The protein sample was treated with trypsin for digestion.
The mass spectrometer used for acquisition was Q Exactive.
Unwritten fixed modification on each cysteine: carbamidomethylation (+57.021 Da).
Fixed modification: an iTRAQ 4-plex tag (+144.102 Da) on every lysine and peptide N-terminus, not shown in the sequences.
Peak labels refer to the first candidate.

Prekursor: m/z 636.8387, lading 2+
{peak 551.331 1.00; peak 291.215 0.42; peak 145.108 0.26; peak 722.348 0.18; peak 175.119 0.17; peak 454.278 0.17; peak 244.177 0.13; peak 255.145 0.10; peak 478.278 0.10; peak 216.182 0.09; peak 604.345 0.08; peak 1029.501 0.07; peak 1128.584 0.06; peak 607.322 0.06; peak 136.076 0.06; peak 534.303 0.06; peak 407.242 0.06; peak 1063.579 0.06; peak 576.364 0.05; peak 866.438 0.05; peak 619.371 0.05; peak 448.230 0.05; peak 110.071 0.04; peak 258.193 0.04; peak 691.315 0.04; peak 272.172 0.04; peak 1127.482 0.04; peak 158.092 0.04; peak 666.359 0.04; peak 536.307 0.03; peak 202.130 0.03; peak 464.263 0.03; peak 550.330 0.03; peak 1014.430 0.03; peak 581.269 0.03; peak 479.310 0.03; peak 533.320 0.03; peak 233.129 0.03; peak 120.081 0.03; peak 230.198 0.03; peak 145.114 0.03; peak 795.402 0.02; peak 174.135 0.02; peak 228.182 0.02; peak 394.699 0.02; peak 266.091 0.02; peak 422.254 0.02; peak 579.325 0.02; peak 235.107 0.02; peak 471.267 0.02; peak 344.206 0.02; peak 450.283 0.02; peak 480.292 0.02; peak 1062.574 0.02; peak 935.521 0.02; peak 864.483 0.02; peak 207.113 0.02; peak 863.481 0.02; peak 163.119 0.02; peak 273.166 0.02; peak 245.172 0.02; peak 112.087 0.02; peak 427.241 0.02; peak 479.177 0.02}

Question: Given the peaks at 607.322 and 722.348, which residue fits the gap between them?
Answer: Gap 115.026: aspartate (D), residue mass 115.027.

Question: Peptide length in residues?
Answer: Length: 8 residues.

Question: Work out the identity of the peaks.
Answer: 136.076 [Imm-Y], 145.108 [cleaved tag], 207.113 [int YA-CO], 216.182 [a1], 235.107 [int YA], 244.177 [b1], 291.215 [y1], 407.242 [b2], 450.283 [a3], 454.278 [y2], 478.278 [b3], 479.177 [int YAED], 533.320 [y3-H2O], 534.303 [y3-NH3], 551.331 [y3], 579.325 [a4], 607.322 [b4], 666.359 [y4], 722.348 [b5], 795.402 [y5], 866.438 [y6], 1029.501 [y7]

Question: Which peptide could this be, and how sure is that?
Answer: VYAEDPYK
Estimated confidence: secure

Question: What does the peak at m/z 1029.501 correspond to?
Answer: mz=1029.501; ion=y7; description=the last 7 residues (YAEDPYK), charge 1+